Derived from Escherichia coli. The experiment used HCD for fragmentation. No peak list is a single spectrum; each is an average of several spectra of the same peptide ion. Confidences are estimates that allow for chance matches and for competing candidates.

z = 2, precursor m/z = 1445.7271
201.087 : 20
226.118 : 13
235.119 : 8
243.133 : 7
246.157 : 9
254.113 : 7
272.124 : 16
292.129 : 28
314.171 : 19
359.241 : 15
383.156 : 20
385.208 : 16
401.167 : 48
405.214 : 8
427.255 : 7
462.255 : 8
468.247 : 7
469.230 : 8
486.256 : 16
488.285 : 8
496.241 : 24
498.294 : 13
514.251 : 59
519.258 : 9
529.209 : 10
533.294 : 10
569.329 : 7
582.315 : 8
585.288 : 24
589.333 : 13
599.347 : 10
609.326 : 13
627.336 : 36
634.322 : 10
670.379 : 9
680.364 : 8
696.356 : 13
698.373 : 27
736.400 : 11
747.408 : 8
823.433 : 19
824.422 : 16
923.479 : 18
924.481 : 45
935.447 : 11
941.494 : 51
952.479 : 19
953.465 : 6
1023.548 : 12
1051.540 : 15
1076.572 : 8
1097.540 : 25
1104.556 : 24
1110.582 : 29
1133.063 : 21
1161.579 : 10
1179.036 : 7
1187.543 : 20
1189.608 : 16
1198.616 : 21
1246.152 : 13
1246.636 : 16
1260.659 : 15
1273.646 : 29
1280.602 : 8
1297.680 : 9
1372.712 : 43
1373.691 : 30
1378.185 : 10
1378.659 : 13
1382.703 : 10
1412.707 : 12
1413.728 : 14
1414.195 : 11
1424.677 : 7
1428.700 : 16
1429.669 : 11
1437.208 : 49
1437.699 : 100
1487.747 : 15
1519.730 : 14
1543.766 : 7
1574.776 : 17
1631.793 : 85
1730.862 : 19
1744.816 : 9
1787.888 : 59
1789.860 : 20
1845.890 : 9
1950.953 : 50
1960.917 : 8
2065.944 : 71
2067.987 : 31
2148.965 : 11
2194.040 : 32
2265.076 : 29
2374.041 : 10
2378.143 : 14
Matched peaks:
ion	m/z
p-NH3(2+)+i	1437.699
y_15	1631.793
y_17	1787.888
y_18	1950.953
p-NH3(2+)	1437.208
y_8	924.481
y_12	1372.712
y_10	1110.582
y_11	1273.646
y_20(2+)	1097.540
b_5-NH3	496.241
y_21(2+)	1133.063
b_4-NH3	383.156
b_2	201.087
y_7	823.433
y_16	1730.862
internal ELA	314.171
b_9-NH3	923.479
y_14	1574.776
y_22(2+)	1189.608
b_3	272.124
y_23(2+)+i	1246.636
y_13	1487.747
y_3	359.241
b_6-NH3	609.326
y_5	589.333
y_23(2+)	1246.152
y_9	1023.548
y_6	736.400
y_2	246.157
y_4	488.285
b_7-NH3	680.364
internal EL	243.133
b_3-H2O	254.113
Call: EAAQILAKDYGVGSDVYSVTSFTELAR
Assignment confidence: high
Modified residues: none | Formula: C128H200N32O44 | Calculated mass: 2889.4396 Da